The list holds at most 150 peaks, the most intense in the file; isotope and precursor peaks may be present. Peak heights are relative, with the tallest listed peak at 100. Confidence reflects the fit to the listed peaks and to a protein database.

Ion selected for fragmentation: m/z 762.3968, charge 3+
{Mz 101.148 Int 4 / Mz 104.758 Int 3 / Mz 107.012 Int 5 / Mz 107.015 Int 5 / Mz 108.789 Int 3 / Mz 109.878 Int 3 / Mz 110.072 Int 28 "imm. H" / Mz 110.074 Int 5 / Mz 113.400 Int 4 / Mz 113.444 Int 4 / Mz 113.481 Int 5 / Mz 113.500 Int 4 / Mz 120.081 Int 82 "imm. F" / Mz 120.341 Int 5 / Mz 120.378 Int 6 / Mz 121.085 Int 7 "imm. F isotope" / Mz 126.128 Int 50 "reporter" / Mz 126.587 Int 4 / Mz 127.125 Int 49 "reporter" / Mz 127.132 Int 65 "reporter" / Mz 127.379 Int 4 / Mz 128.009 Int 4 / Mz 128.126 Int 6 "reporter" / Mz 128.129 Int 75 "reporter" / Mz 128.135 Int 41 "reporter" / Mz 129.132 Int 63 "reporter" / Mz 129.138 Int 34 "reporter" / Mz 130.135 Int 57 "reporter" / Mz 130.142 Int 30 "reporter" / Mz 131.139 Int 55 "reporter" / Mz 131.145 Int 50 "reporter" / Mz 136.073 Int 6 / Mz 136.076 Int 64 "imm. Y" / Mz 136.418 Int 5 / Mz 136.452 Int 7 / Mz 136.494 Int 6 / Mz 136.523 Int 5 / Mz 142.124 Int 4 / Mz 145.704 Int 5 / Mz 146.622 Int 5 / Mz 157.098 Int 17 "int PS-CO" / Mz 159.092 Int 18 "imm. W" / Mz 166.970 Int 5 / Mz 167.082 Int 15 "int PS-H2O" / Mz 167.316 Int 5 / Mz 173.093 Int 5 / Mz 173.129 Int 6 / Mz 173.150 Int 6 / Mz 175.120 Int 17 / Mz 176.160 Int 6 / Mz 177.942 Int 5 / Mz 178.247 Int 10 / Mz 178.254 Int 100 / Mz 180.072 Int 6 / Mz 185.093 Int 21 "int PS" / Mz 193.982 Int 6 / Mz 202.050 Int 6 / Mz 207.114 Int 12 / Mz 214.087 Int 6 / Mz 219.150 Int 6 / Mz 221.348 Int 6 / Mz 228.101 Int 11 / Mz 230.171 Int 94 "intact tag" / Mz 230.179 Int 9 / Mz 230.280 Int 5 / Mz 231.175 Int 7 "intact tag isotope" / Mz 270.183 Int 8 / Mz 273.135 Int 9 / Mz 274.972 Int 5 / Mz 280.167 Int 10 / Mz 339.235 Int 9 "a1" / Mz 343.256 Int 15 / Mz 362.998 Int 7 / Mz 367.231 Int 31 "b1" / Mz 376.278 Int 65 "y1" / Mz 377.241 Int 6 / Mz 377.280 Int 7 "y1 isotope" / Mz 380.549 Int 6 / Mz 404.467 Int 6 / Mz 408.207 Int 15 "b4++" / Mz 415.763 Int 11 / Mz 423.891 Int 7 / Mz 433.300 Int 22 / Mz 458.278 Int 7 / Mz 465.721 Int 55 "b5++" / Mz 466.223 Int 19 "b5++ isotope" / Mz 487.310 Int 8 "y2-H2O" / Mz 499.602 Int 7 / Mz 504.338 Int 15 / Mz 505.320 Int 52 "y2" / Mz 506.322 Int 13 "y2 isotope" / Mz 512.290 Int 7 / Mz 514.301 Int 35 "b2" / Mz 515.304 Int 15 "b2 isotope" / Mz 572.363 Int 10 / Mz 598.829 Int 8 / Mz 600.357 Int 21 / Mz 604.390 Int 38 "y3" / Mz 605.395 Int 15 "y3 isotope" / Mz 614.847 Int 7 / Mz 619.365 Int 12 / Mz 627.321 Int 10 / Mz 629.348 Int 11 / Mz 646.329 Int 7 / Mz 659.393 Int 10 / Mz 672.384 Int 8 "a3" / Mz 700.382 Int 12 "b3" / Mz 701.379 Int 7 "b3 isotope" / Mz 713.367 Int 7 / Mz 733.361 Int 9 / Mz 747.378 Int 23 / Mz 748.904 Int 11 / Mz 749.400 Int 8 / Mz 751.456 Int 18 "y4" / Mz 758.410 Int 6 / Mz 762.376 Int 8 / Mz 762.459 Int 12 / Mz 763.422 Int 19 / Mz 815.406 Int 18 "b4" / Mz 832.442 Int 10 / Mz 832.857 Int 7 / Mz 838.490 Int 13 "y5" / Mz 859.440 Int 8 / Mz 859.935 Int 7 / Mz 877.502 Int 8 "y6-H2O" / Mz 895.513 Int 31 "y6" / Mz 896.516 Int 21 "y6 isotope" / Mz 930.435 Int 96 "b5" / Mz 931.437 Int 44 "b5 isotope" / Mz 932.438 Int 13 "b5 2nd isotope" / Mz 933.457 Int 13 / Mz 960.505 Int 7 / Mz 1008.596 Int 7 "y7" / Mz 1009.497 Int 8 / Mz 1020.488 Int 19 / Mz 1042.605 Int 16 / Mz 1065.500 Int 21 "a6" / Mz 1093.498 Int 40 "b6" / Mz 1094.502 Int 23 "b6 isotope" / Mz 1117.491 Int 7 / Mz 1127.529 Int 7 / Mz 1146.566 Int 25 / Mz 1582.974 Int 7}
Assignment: (tmt)-HFWDDYPSIGSFVEK(tmt) (almost certain, 99%)
Modifications: a TMT 6/10/11-plex tag on the N-terminus and a TMT 6/10/11-plex tag on K15
Molecular formula: C103[13C]8H155N21[15N]2O29
Precursor mass error: +5.1 ppm
Bonds covered: 13 of 14
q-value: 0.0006
From protein: Hydrolase (Dhaf_4886, B8G0E4)
Protein positions: 206-220
Species: Desulfitobacterium hafniense
Stretches of unproven order: P7-S8

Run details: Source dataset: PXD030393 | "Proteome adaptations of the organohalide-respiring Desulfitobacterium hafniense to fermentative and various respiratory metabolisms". The sample comes from Desulfitobacterium hafniense DCB-2. Peptides were generated by digestion with trypsin. Mass spectrometer Orbitrap Fusion Lumos, fragmentation HCD.